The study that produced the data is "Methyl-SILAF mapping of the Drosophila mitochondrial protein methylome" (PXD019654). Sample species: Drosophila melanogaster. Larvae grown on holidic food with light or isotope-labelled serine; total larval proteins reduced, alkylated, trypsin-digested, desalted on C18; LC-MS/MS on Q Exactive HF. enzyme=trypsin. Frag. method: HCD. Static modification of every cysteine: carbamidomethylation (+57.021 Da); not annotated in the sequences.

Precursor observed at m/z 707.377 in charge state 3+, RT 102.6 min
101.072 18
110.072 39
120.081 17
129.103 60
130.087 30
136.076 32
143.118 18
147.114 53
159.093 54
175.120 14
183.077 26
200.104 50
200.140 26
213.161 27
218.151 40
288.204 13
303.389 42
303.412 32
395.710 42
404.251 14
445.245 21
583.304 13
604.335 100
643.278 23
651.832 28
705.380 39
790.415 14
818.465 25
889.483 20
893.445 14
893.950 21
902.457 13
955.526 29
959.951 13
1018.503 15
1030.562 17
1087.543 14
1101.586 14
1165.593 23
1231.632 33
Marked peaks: 147.11 (y1) | 218.15 (y2) | 404.25 (y4) | 705.38 (y7) | 818.47 (y8) | 955.53 (y9) | 1231.63 (y11) | 604.34 (b5) | 790.42 (b6) | 395.71 (b6++) | 889.48 (b7) | 445.25 (b7++) | 1165.59 (b9) | 583.30 (b9++) | 651.83 (b10++) | 902.46 (b15++) | 129.10 (y1-H2O) | 130.09 (y1-NH3) | 200.14 (y2-H2O) | 893.45 (b15-H2O++) | 110.07 (H immonium) | 120.08 (F immonium) | 159.09 (W immonium) | 893.95 (b15-H2O++ 13C)
Ranked matches: {"NRVPHWVFEHLTAESVAK": 0.99}
Modified residues: none | Calculated mass: 2119.0963 Da | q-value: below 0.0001 | Organism: Drosophila melanogaster | Measured neutral mass: 2119.109 Da